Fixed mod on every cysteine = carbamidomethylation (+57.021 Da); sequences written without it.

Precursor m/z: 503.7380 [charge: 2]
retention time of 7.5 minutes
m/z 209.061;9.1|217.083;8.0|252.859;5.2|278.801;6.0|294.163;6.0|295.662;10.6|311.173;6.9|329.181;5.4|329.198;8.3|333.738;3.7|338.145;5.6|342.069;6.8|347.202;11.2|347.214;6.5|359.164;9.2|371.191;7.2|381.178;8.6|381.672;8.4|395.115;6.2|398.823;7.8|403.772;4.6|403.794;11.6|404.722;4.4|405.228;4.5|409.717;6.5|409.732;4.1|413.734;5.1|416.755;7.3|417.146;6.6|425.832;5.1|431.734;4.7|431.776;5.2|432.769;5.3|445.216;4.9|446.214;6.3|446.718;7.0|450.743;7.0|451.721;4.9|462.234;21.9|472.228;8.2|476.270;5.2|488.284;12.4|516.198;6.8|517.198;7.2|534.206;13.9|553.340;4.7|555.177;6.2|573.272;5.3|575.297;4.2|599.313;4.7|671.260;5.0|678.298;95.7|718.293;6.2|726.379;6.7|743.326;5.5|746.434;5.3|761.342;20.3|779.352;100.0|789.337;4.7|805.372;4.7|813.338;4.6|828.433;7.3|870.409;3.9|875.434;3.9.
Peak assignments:
m/z 347.202: y3 +TAR
m/z 462.234: y4 +D
m/z 678.298: y6 +SE
m/z 779.352: y7 +T
m/z 446.718: y8++ +L
m/z 329.181: b4
m/z 761.342: b8
m/z 329.198: y3-H2O
m/z 573.272: y5-H2O
m/z 381.178: y7-H2O++
m/z 381.672: y7-NH3++
m/z 311.173: b4-H2O
m/z 743.326: b8-H2O
Suggested sequence: GGLTSEDTAR
Confidence: 90%
Modifications: none; Chemical formula: C39H67N13O18; Calculated monoisotopic mass: 1005.4727 Da; Mass error: -11.2 ppm; Explained intensity: 49%; Taxon: Bos taurus

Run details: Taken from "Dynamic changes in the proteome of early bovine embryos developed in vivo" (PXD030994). Taxonomy: Bos taurus. The protease used was trypsin. Acquisition was done on timsTOF Pro.